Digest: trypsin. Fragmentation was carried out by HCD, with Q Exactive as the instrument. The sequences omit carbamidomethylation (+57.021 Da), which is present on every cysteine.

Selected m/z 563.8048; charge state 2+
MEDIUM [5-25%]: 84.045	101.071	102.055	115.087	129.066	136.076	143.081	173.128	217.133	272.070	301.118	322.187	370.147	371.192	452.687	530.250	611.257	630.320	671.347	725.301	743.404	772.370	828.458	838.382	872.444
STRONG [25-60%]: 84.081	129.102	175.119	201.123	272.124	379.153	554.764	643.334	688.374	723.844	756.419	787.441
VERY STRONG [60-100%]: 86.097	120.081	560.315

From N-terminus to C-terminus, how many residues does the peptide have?
10 residues long.

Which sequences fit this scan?
AAEVILHSMR
Reliability: 0.99
Runners-up: none

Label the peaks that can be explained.
* 84.045 = immonium E-H2O
* 86.097 = immonium L/I
* 102.055 = immonium E
* 115.087 = a2
* 143.081 = b2
* 175.119 = y1
* 272.124 = b3
* 371.192 = b4
* 530.250 = y4
* 643.334 = y5
* 756.419 = y6

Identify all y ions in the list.
y1, y4, y5 and y6.